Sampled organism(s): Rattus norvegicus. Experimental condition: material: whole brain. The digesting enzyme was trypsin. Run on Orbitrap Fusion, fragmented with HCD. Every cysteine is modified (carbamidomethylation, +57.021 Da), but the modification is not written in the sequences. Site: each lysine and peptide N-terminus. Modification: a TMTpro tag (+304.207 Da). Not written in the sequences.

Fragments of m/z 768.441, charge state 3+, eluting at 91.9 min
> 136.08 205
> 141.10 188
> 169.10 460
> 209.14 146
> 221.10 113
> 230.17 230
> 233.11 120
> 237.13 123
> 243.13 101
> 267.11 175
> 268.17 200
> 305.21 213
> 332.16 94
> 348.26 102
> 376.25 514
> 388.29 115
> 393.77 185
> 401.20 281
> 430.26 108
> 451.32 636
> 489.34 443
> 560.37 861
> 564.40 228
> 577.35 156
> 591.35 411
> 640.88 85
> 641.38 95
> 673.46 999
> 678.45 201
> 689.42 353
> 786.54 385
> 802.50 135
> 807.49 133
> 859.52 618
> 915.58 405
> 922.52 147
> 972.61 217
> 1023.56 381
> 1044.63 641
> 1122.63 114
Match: ALALLEEHVTDENLK
Estimated confidence: 99%
Mods: only the fixed ones | Chemical formula: C90[13C]14H173N21[15N]4O32 | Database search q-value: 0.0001
Fragment assignments: 673.46 [b4], 560.37 [b3], 1044.63 [b7], 451.32 [y1], 376.25 [b1], 489.34 [b2], 591.35 [b8 2+], 915.58 [b6], 786.54 [b5], 1023.56 [y6], 564.40 [y2], 305.21 [intact tag], 678.45 [y3], 267.11 [int(EH)], 922.52 [y5], 209.14 [int(HV-CO)], 807.49 [y4], 237.13 [int(HV)], 1122.63 [y7], 348.26 [a1], 243.13 [int(LE)], 641.38 [b9 2+ isotope], 640.88 [b9 2+]